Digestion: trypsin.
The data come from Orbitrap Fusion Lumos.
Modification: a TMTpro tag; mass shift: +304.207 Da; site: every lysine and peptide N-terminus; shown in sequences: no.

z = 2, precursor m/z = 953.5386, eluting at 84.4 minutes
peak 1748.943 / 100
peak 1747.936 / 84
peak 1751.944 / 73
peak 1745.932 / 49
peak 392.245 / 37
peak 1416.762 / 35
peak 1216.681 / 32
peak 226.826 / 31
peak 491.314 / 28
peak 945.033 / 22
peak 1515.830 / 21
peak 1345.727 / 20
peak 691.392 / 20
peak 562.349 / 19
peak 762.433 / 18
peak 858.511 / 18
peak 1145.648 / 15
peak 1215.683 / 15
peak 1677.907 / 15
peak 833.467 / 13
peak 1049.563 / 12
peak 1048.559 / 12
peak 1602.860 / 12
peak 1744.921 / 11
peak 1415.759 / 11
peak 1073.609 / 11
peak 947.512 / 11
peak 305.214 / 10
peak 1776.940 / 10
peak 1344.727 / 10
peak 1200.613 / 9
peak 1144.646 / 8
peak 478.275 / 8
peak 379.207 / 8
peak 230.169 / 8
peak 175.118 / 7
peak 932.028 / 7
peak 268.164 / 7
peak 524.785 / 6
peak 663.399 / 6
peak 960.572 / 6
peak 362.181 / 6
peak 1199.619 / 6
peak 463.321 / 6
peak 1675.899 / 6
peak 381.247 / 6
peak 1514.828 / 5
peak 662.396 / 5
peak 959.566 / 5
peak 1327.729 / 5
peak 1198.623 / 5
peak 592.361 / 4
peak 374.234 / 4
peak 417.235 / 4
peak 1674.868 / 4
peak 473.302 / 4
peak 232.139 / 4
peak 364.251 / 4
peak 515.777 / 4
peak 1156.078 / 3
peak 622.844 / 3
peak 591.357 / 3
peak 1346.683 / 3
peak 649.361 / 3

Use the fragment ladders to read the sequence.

The precursor m/z of 953.5386 at charge 2+ translates to a neutral mass of 1905.063 Da.

y ions, from the C-terminus, starting at water plus a proton (19.018):
y1 175.118: +156.100 = R
y2 232.139: +57.021 = G
y3 379.207: +147.068 = F
y4 478.275: +99.068 = V
y5 591.357: +113.082 = L/I
y6 662.396: +71.039 = A
y8 858.511: +196.115 = a gap that may be P + V (this step gives no order)
y9 959.566: +101.055 = T
y10 1073.609: +114.043 = N
y11 1144.646: +71.037 = A
y12 1215.683: +71.037 = A
y13 1344.727: +129.044 = E
y14 1415.759: +71.032 = A
y15 1514.828: +99.069 = V
From the end of the y ladder to the whole peptide (MH+): 391.24 = S with the terminal +304.21

b series | from N-terminus | start H+ (1.007):
b1 392.245: +391.238 = S with the terminal +304.21
b2 491.314: +99.069 = V
b3 562.349: +71.035 = A
b4 691.392: +129.043 = E
b5 762.433: +71.041 = A
b6 833.467: +71.034 = A
b7 947.512: +114.045 = N
b8 1048.559: +101.047 = T

Sequence with mass gaps: SVAEAANT[196.115]ALVFGR. L = Leu or Ile.

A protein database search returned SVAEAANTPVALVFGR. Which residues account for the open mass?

The gap of 196.115 is PV, calculated 196.121.
Whole peptide: calculated 1905.064 Da, measured 1905.063.

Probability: 99%
Annotated peaks: 175.118 y1+ +R, 232.139 y2+ +G, 379.207 y3+ +F, 478.275 y4+ +V, 591.357 y5+ +L, 662.396 y6+ +A, 858.511 y8+ +PV, 959.566 y9+ +T, 1073.609 y10+ +N, 1144.646 y11+ +A, 1215.683 y12+ +A, 1344.727 y13+ +E, 1415.759 y14+ +A, 1514.828 y15+ +V, 392.245 b1+ +S, 491.314 b2+ +V, 562.349 b3+ +A, 691.392 b4+ +E, 762.433 b5+ +A, 833.467 b6+ +A, 947.512 b7+ +N, 1048.559 b8+ +T, 362.181 y3-NH3+, 473.302 b2-H2O+, 364.251 a1+, 463.321 a2+, 663.399 a4+, 945.033 precursor-NH3++, 268.164 internal PVA, 381.247 internal PVAL, 305.214 whole tag, 1049.563 b8+ M+1